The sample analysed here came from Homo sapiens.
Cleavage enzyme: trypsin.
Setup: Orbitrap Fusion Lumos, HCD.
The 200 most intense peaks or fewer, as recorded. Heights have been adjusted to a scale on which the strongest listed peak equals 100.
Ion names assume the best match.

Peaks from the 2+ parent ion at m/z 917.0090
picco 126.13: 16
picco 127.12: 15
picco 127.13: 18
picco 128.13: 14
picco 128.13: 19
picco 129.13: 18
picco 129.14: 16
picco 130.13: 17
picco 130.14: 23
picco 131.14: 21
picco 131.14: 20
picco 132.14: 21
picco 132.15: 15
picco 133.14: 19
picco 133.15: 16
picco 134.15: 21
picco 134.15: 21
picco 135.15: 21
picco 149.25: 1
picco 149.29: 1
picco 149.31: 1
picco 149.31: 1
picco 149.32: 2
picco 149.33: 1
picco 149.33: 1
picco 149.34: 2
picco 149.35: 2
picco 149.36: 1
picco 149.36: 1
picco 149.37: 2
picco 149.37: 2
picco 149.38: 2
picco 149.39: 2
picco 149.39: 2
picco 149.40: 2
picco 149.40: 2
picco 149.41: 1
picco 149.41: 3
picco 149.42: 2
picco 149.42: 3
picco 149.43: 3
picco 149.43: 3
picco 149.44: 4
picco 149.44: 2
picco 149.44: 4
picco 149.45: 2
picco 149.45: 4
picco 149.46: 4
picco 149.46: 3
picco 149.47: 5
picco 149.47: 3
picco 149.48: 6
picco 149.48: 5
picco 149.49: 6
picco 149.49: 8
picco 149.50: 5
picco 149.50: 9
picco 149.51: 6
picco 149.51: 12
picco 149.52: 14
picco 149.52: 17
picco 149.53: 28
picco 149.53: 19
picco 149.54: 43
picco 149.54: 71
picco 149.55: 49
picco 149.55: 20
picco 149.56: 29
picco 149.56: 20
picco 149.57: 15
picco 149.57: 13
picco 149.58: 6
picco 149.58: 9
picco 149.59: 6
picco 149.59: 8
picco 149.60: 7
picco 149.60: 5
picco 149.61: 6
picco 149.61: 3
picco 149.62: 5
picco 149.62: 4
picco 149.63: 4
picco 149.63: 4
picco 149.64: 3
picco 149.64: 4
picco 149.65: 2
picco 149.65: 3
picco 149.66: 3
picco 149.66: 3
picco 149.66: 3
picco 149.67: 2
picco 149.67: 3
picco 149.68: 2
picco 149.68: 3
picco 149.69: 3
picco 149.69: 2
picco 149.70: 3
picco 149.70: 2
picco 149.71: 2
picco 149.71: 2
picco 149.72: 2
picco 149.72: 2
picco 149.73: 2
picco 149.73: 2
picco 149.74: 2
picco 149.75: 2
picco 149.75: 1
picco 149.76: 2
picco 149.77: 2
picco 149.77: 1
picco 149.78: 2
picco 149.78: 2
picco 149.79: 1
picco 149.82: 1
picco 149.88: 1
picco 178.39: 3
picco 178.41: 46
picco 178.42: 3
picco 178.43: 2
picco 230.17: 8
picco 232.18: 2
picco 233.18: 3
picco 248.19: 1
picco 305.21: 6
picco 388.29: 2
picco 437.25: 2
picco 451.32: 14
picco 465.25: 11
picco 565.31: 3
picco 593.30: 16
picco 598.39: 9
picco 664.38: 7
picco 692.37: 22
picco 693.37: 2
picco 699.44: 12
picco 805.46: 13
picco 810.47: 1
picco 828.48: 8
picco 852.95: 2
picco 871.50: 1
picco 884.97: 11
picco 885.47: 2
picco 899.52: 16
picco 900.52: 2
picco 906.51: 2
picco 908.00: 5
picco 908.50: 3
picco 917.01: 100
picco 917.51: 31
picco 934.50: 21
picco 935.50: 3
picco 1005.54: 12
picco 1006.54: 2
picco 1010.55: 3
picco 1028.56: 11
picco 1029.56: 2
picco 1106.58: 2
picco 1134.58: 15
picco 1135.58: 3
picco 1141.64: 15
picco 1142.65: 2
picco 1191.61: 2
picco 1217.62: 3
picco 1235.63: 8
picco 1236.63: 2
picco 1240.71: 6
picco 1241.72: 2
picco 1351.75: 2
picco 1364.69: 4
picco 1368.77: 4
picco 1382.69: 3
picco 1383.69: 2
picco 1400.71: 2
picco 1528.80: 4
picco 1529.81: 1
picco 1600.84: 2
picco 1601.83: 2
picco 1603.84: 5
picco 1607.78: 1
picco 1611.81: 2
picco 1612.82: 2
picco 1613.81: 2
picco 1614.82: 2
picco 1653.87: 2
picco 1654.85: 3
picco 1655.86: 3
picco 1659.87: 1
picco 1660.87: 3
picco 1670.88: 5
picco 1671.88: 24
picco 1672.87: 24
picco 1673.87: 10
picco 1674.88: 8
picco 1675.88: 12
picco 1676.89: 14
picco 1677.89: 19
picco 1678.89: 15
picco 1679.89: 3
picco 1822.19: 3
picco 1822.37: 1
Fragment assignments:
* 126.13 = reporter ion
* 127.12 = reporter ion
* 127.13 = reporter ion
* 128.13 = reporter ion
* 128.13 = reporter ion
* 129.13 = reporter ion
* 129.14 = reporter ion
* 130.13 = reporter ion
* 130.14 = reporter ion
* 131.14 = reporter ion
* 131.14 = reporter ion
* 132.14 = reporter ion
* 132.15 = reporter ion
* 133.14 = reporter ion
* 133.15 = reporter ion
* 134.15 = reporter ion
* 134.15 = reporter ion
* 135.15 = reporter ion
* 305.21 = tag ion
* 437.25 = a1
* 451.32 = y1
* 465.25 = b1
* 565.31 = a2
* 593.30 = b2
* 598.39 = y2
* 664.38 = a3
* 692.37 = b3
* 693.37 = b3 M+1
* 699.44 = y3
* 805.46 = b4
* 810.47 = y4-H2O
* 828.48 = y4
* 899.52 = y5
* 900.52 = y5 M+1
* 906.51 = a5
* 908.00 = precursor-H2O²⁺
* 908.50 = precursor-H2O²⁺ M+1
* 917.01 = precursor²⁺
* 917.51 = precursor²⁺ M+1
* 934.50 = b5
* 935.50 = b5 M+1
* 1005.54 = b6
* 1006.54 = b6 M+1
* 1010.55 = y6-H2O
* 1028.56 = y6
* 1029.56 = y6 M+1
* 1106.58 = a7
* 1134.58 = b7
* 1135.58 = b7 M+1
* 1141.64 = y7
* 1142.65 = y7 M+1
* 1217.62 = b8-H2O
* 1235.63 = b8
* 1236.63 = b8 M+1
* 1240.71 = y8
* 1241.72 = y8 M+1
* 1351.75 = y9-NH3
* 1364.69 = b9-H2O
* 1368.77 = y9
* 1382.69 = b9
* 1383.69 = b9 M+1
Call: [TMTpro]-C[Carbamidomethyl]QVLEAETFK[TMTpro]
Probability: 99%
Elemental formula: C69[13C]14H135N15[15N]4O24S | Calculated mass: 1831.9999 Da | Precursor mass error: +1.9 ppm | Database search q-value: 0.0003 | Protein: Zinc finger protein 330 (ZNF330, Q9Y3S2) | Residues: 165-174 | Protein's organism: Homo sapiens | Cleavage: one end was not made by the enzyme